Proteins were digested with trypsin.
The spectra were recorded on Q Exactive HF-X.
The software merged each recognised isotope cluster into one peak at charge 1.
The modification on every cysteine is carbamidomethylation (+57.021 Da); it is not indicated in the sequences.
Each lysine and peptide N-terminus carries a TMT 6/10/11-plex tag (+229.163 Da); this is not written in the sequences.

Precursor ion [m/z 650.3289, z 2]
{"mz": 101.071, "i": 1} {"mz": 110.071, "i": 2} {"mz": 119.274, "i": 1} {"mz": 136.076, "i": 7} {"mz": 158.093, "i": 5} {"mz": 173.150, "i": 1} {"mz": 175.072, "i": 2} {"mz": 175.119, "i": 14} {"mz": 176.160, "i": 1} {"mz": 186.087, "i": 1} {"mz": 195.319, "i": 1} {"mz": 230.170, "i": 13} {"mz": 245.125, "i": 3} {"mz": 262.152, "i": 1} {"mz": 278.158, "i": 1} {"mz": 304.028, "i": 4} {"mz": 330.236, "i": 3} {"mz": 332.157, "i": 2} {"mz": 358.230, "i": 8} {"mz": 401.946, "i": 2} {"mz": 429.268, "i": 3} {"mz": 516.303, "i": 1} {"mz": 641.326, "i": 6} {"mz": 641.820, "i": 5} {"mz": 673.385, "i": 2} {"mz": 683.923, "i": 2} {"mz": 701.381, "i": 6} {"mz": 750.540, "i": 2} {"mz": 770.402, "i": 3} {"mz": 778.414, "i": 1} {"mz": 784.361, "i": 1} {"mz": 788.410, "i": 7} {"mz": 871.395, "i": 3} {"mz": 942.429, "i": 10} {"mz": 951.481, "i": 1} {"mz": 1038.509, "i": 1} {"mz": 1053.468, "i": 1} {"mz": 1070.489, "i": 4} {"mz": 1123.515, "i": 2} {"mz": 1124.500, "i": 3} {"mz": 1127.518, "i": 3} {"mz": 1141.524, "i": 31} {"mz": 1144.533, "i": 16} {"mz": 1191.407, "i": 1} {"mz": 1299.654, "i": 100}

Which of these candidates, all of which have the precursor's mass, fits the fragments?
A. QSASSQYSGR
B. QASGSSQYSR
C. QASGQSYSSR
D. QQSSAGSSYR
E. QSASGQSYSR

C, sequence QASGQSYSSR. Matches (b and y ions) = 5 for A, 9 for B, 12 for C, 4 for D and 8 for E.

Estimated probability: 0.99
Peaks accounted for: 101.071: imm. Q, 136.076: imm. Y, 158.093: y1-NH3, 175.119: y1, 230.170: whole tag, 245.125: y2-NH3, 262.152: y2, 330.236: a1, 332.157: y3-NH3, 358.230: b1, 429.268: b2, 516.303: b3, 641.326: p-H2O(2+), 641.820: p-NH3(2+), 673.385: a5, 701.381: b5, 770.402: b6-H2O, 784.361: y7, 788.410: b6, 871.395: y8, 942.429: y9, 951.481: b7, 1038.509: b8, 1299.654: p